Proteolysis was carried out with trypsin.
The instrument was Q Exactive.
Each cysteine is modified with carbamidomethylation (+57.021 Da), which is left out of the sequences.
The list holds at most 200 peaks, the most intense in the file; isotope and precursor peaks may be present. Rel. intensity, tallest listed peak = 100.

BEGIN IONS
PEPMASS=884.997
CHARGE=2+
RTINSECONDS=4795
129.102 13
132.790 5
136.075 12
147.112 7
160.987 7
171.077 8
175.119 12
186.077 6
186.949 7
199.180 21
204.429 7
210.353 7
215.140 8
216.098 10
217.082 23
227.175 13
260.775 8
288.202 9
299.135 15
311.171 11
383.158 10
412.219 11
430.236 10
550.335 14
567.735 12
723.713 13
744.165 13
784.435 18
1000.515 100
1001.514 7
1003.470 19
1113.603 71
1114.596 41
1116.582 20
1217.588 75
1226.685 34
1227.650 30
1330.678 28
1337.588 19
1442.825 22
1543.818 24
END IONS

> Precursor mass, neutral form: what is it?
Mass (neutral) 1767.979 Da, computed as (m/z − 1.00728) × 2.

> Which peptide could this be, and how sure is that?
IITNTLLSEYAYVLR, secure, 99%

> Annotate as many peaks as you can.
| m/z | ion |
|---|---|
| 136.08 | Imm-Y |
| 175.12 | y1+ |
| 199.18 | a2+ |
| 215.14 | internal IT |
| 216.10 | internal TN |
| 217.08 | internal SE |
| 227.18 | b2+ |
| 288.20 | y2+ |
| 550.34 | y4+ |
| 784.44 | y6+ |
| 1000.52 | y8+ |
| 1001.51 | y8+ isotope |
| 1113.60 | y9+ |
| 1226.69 | y10+ |

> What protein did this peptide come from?
tRNA (guanine-N(7)-)-methyltransferase (TRM8, Q5A692), residues 234 to 248.

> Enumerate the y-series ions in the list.
y1, y2, y4, y6, y8, y9 and y10.

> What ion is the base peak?
m/z 1000.515 is identified as y8+, representing the last 8 residues (SEYAYVLR), charge 1+.